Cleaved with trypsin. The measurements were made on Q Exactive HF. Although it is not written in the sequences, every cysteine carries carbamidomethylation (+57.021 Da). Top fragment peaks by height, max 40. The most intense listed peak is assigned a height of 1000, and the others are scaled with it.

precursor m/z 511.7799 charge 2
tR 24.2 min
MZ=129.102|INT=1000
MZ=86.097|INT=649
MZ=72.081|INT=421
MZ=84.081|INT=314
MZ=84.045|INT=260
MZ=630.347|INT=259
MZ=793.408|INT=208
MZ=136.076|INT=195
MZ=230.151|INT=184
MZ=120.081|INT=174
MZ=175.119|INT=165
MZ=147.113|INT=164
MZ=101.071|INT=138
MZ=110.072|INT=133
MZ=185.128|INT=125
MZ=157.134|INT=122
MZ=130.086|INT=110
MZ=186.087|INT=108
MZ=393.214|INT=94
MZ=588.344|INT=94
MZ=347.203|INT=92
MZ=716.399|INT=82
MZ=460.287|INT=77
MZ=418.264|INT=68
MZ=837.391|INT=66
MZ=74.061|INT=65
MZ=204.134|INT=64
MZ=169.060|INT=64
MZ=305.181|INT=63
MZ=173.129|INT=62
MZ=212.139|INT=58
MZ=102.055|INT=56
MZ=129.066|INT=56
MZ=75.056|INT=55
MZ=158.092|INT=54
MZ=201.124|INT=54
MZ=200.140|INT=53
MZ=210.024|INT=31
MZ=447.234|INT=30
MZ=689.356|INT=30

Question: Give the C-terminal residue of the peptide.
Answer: Lysine (K)

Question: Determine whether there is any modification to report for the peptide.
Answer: No modification to report.

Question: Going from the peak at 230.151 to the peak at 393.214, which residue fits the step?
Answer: gap=163.063; residue=tyrosine (Y); residue mass=163.063

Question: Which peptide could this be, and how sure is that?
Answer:
  TKYPDLTGK (confidence 99%)

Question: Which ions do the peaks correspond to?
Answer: {"a1": 74.06, "imm(K-NH3)": 84.08, "imm(L/I)": 86.10, "y1-H2O": 129.10, "y1-NH3": 130.09, "imm(Y)": 136.08, "y1": 147.11, "y4-NH3 2+": 201.12, "y2": 204.13, "b2-H2O": 212.14, "b2": 230.15, "y3": 305.18, "b3": 393.21, "y4": 418.26, "y6": 630.35, "y7": 793.41}

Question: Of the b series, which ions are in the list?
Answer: b2 and b3.